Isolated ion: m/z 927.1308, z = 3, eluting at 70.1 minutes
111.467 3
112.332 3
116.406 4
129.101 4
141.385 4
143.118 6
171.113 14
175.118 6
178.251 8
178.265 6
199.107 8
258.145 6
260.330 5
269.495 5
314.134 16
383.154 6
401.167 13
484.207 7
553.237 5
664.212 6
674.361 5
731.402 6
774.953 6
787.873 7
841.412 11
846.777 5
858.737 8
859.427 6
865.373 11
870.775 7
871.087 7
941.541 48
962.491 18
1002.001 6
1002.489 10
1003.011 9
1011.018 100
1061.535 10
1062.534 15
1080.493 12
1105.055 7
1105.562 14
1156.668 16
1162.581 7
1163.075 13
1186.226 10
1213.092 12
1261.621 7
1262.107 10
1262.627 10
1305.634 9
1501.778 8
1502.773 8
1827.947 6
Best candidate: AVSPTDSTPPSTHTEDSKPISEINLR (prob. 99%)
Chemical formula: C117H191N33O45
Calculated monoisotopic mass: 2778.3672 Da
Error: +1.2 ppm
Intensity explained: 61%
Precursor neutral mass: 2778.371 Da
Marked peaks: a2 = 143.118, b2 = 171.113, y1 = 175.118, int(PT) = 199.107, b3 = 258.145, int(PTD) = 314.134, int(SPTD) = 401.167, y6 = 731.402, y23^3 = 841.412, y8 = 941.541, y17^2 = 962.491, y18^2 = 1011.018, y19^2 = 1061.535, y20^2 = 1105.055, y20^2 13C = 1105.562, y10 = 1156.668, y21^2 = 1162.581, y21^2 13C = 1163.075, y22^2 = 1213.092, y23^2 = 1261.621, y13 = 1501.778, y13 13C = 1502.773

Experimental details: Experimental condition: organism: Saccharomyces cerevisiae. The peptides come from proteins digested with trypsin. The fragmentation method was HCD.